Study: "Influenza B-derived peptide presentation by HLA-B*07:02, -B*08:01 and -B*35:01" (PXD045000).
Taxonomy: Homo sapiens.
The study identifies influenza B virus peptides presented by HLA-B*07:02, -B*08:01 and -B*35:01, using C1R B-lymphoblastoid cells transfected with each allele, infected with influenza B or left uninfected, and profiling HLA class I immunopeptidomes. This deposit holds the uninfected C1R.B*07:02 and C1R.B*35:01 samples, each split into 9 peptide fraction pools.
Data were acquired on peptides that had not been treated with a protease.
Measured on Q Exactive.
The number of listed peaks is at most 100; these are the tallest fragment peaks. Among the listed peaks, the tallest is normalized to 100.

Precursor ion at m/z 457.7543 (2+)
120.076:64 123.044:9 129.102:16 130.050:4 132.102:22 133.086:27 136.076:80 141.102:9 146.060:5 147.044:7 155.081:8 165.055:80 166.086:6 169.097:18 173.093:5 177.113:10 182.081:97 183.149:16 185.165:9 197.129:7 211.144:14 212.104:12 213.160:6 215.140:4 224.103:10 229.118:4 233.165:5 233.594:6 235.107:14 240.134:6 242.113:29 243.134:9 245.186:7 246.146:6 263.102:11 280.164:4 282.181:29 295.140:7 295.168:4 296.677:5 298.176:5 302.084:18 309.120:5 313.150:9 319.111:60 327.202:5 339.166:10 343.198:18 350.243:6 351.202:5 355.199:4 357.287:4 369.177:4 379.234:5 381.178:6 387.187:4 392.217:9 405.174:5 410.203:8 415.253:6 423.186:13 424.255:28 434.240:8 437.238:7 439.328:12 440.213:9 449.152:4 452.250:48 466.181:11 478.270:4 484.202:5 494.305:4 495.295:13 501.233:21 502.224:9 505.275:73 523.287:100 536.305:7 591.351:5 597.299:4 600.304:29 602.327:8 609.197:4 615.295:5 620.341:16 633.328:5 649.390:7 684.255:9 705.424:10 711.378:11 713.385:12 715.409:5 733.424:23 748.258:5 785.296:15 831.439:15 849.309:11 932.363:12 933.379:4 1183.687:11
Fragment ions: 136.076 -> imm. Y | 141.102 -> a2 | 169.097 -> b2 | 182.081 -> y1 | 224.103 -> int(PGS-H2O) | 242.113 -> int(PGS) | 280.164 -> int(SPL-H2O) | 282.181 -> b3 | 295.168 -> y2 | 298.176 -> int(SPL) | 339.166 -> int(PGSP) | 355.199 -> int(IPGS) | 379.234 -> b4 | 392.217 -> y3 | 452.250 -> int(PIPGS) | 495.295 -> a6 | 505.275 -> b6-H2O | 523.287 -> b6 | 602.327 -> b7-H2O | 620.341 -> b7 | 633.328 -> y6 | 705.424 -> a8 | 715.409 -> b8-H2O | 733.424 -> b8
Proposed peptide: APIPGSPLY, probability 0.98
PTMs: none; Formula: C44H67N9O12; Theoretical neutral mass: 913.4909 Da; Mass error: +3.4 ppm; Bonds covered: 6 of 8; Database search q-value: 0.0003; Protein match: 116 kDa U5 small nuclear ribonucleoprotein component (EFTUD2, Q15029); Observed mass: 913.494 Da